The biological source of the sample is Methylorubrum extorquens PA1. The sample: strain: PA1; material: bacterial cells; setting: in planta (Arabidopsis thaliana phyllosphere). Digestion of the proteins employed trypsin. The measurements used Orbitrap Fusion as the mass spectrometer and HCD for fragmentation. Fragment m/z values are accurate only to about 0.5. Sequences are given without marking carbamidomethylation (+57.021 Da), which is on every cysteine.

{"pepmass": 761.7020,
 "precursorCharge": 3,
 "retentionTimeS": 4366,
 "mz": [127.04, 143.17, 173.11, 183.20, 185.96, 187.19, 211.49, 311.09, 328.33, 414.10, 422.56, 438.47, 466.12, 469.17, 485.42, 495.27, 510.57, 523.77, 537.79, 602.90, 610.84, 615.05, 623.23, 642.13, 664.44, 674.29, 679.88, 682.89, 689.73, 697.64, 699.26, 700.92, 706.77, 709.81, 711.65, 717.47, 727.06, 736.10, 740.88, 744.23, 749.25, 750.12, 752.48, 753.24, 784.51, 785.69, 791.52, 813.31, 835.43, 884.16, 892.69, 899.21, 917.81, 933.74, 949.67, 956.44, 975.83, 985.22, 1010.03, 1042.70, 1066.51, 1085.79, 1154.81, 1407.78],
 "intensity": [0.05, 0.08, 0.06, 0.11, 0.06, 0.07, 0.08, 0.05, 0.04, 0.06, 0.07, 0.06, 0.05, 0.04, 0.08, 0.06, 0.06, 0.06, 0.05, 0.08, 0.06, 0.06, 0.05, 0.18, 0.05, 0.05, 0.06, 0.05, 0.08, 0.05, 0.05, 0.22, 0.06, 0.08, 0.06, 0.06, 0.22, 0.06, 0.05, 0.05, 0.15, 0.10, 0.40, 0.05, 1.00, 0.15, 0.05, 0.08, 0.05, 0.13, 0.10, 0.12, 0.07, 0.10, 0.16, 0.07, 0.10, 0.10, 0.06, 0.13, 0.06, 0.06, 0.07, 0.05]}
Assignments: 173.11 is a_2; 183.20 is b_2-H2O; 469.17 is b_5-H2O; 642.13 is y_10^2; 699.26 is b_7-NH3; 727.06 is y_12-H2O^2; 736.10 is y_12^2; 784.51 is y_13^2; 813.31 is b_8; 892.69 is y_7; 899.21 is y_15^2; 949.67 is y_16^2; 985.22 is y_17^2; 1085.79 is y_19^2
Top hit: LSNATNDPGMKDM[Oxidation]WSFLIAR 0.95
Mods: oxidation on M13
Formula: C99H155N27O31S2
Error: +0.8 ppm
Backbone bonds with an ion: 8 of 19
Neutral mass: 2282.084 Da
Order not fixed by the main ion series: S2-N3, N6-D7, G9-M10, K11-M13, W14-R20